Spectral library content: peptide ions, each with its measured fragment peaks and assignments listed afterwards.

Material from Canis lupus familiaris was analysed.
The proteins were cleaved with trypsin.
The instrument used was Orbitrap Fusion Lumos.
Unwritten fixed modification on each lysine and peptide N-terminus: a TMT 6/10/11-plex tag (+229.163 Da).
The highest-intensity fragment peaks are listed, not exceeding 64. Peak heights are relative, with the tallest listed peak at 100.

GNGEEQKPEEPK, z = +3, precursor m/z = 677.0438
100.04 6
102.84 7
104.30 6
154.83 9
205.30 12
230.17 86 cleaved tag
280.85 11
385.84 11
394.94 14
401.24 12 b2
450.80 12
473.33 61 y2
499.67 11
564.26 13
587.29 15 b4
596.54 12
601.33 28 b7^2
645.37 13
647.72 13
714.38 18 b9^2
716.34 23 b5
764.90 15
778.90 29 b10^2
828.47 49 y5
861.42 15
936.00 16
1047.54 22
1707.53 13
1856.99 35
1872.00 42
1874.00 100
2012.10 23
Confidence: 99%

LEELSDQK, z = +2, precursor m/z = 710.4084
173.15 4
175.12 6
176.16 3
183.81 1
186.15 3
215.14 2
229.17 2
230.17 51 cleaved tag
244.77 2
248.18 4
259.09 2 int(EE)
272.17 7
285.15 2
315.26 11 a1
318.72 2
334.20 19
343.25 14 b1
345.19 2
349.24 2
374.44 2
376.20 3
376.28 17 y1
377.21 100
385.98 2
469.15 2
472.30 17 b2
486.32 2 y2-18
487.31 6 y2-17
503.33 2
504.33 35 y2
563.30 8
573.34 7 a3
586.26 2
598.26 2
601.34 22 b3
610.46 2
619.36 7 y3
676.39 2
686.43 3 a4
693.41 3
706.39 12 y4
714.42 12 b4
735.43 3
773.47 2 a5
801.46 6 b5
819.47 10 y5
865.38 2
887.60 4
898.47 2 b6-18
916.48 30 b6
948.52 8 y6
1016.55 2 a7
1044.54 5 b7
1047.19 2
1059.56 2 y7-18
1062.55 6
1077.56 13 y7
1111.58 3
1190.65 8
1244.66 3
1247.68 7
1261.69 10
1264.69 19
1401.80 8
Confidence: 99%